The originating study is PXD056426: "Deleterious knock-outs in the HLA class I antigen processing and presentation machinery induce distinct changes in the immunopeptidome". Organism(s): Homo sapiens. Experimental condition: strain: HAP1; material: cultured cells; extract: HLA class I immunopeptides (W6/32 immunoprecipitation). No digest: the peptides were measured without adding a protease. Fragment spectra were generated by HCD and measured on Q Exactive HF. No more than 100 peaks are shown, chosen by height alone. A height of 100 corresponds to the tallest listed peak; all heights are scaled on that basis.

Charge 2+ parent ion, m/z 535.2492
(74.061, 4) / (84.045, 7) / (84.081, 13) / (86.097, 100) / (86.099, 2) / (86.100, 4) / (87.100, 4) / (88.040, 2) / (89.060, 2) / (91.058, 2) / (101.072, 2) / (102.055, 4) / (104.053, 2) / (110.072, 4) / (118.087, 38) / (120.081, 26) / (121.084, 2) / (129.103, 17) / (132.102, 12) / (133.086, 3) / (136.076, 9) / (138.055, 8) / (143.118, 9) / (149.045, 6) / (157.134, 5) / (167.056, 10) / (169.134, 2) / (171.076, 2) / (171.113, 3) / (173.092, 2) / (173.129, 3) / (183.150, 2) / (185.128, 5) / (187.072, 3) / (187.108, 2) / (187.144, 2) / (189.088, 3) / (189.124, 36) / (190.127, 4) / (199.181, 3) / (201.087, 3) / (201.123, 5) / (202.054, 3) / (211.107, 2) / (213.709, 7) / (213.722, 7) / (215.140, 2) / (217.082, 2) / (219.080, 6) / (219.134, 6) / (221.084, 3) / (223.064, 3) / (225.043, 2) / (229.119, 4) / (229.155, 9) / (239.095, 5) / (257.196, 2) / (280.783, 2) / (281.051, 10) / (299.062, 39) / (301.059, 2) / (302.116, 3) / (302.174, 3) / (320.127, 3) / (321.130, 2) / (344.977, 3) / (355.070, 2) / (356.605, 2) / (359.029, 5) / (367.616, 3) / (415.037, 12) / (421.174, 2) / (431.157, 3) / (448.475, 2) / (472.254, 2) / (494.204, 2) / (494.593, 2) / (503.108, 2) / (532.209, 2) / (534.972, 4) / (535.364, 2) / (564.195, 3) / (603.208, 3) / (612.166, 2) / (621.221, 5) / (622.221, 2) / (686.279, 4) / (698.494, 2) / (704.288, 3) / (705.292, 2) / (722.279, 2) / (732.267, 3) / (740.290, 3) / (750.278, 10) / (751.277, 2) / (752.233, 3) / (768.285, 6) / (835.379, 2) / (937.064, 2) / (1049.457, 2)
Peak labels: 118.087 -> y1 +V, 189.124 -> y2 +A, 219.080 -> b2 +AM(+15.99), 320.127 -> b3 +T, 564.195 -> b5 +ED, 621.221 -> b6 +G, 768.285 -> b7 +F, 171.113 -> y2-H2O, 302.116 -> b3-H2O, 431.157 -> b4-H2O, 603.208 -> b6-H2O, 704.288 -> b7-CH4SO, 750.278 -> b7-H2O, 740.290 -> a7, 157.134 -> internal-LA-CO, 185.128 -> internal-LA, 74.061 -> immonium T, 84.045 -> immonium E-H2O, 86.097 -> immonium L/I, 88.040 -> immonium D, 102.055 -> immonium E, 104.053 -> immonium M, 120.081 -> immonium F, 87.100 -> immonium L/I M+1, 121.084 -> immonium F M+1, 190.127 -> y2 M+1, 622.221 -> b6 M+1, 705.292 -> b7-CH4SO M+1, 751.277 -> b7-H2O M+1
Best hit: AM(+15.99)TEDGFLAV
Probability: 0.99
Molecular formula: C46H72N10O17S
Error: +3.8 ppm
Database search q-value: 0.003
Taxon: Homo sapiens
Measured neutral mass: 1068.484 Da
Stretches of unproven order: A1-M2, E4-D5